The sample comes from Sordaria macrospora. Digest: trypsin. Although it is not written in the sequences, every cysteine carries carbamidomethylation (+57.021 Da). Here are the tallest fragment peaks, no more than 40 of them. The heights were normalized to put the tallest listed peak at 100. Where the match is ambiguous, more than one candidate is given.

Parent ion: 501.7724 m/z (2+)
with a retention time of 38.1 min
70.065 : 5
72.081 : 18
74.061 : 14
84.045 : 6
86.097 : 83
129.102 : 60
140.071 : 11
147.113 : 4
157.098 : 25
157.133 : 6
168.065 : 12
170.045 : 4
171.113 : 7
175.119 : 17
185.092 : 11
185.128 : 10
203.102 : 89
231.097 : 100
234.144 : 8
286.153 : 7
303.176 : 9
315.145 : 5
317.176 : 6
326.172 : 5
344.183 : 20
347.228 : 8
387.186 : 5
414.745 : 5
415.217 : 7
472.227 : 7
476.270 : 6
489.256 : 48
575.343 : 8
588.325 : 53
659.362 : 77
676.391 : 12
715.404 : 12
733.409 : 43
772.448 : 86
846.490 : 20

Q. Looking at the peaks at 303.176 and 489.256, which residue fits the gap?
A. Difference 186.080, in line with tryptophan (W) (residue mass 186.079).

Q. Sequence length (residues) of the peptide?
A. 8 amino acid residues.

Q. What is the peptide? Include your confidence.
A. TELAVWQR [99%]

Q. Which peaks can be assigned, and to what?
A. immonium V 72.081; a1 74.061; immonium E-H2O 84.045; immonium L/I 86.097; internal LA-CO 157.133; internal AV 171.113; y1 175.119; internal LA 185.128; a2 203.102; b2 231.097; y2-NH3 286.153; y2 303.176; internal WQ 315.145; b3-H2O 326.172; b3 344.183; b4 415.217; y3-NH3 472.227; y3 489.256; y4 588.325; y5 659.362; y6 772.448
Another precursor seems to contribute: GVLGTVEISK [z=2] - y1 147.113; b2 157.098; y2 234.144; y3 347.228; y4 476.270; y5 575.343; y6 676.391; y7 733.409; y8 846.490